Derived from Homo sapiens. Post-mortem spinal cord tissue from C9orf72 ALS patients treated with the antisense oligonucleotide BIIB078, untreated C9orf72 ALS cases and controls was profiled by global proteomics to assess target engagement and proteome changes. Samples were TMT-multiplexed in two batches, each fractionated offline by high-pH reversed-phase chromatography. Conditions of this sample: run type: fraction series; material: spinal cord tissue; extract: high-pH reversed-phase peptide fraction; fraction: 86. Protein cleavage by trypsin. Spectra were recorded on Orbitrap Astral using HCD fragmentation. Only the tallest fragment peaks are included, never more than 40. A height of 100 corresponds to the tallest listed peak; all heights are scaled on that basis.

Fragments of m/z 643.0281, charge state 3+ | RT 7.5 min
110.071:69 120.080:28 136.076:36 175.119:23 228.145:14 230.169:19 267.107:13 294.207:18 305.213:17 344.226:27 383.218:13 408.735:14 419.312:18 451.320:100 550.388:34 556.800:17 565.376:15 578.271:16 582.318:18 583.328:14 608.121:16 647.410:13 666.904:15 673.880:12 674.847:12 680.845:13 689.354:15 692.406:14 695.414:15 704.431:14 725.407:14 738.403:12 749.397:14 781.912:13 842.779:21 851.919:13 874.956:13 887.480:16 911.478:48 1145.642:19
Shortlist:
1) (+304.21)-NYLSELSEHVK(+304.21), 99%
Modifications: a TMTpro tag on the N-terminus and a TMTpro tag on K11
Formula: C74[13C]14H141N17[15N]4O26
Theoretical neutral mass: 1926.0708 Da
Precursor mass error: -4.3 ppm
Species: Homo sapiens
Order taken from the database: N1-Y2, L6-E8
Marked peaks:
110.071 69 imm H
120.080 28 ?
136.076 36 imm Y
175.119 23 ?
228.145 14 ?
230.169 19 ?
267.107 13 internal EH
294.207 18 ?
305.213 17 tag ion
344.226 27 y3^2+
383.218 13 ?
408.735 14 ?
419.312 18 ?
451.320 100 y1
550.388 34 y2
556.800 17 ?
565.376 15 ?
578.271 16 ?
582.318 18 b2
583.328 14 ?
608.121 16 ?
647.410 13 ?
666.904 15 ?
673.880 12 ?
674.847 12 ?
680.845 13 b9-NH3^2+
689.354 15 b9^2+
692.406 14 ?
695.414 15 b3
704.431 14 ?
725.407 14 ?
738.403 12 ?
749.397 14 ?
781.912 13 ?
842.779 21 ?
851.919 13 ?
874.956 13 ?
887.480 16 ?
911.478 48 b5
1145.642 19 y7